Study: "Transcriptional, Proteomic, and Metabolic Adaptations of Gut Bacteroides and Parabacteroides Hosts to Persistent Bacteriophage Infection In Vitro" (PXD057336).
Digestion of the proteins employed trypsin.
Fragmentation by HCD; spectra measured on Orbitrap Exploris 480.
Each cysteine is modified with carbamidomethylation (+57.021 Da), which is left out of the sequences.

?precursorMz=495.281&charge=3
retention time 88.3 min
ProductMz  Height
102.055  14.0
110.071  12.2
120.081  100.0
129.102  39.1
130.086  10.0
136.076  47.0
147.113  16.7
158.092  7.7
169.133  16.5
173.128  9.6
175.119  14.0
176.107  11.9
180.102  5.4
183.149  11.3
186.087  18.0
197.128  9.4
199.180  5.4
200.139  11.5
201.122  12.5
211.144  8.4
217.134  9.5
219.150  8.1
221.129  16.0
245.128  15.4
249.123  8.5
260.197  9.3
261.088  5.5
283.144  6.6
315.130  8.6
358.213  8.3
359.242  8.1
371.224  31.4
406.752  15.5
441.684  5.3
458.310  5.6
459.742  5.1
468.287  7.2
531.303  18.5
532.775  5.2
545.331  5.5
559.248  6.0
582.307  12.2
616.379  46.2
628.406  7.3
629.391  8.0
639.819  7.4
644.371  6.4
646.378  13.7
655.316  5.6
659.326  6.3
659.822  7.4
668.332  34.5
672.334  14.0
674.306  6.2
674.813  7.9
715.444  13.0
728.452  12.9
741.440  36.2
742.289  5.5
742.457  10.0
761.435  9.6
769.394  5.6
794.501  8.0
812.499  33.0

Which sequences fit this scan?
NAEPFLPVGTVIAR (confidence 99%)

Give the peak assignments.
102.055 [Imm-E], 120.081 [Imm-F], 158.092 [a2], 175.119 [y1], 186.087 [b2], 315.130 [b3], 358.213 [int. PFL], 359.242 [y3], 406.752 [y8^2], 458.310 [y4], 559.248 [b5], 616.379 [y6], 655.316 [b6-NH3], 672.334 [b6], 715.444 [y7], 769.394 [b7], 812.499 [y8]

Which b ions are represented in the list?
b2, b3, b5, b6 and b7.

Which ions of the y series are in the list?
y1, y3, y4, y6, y7 and y8.

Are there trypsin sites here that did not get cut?
The peptide contains none.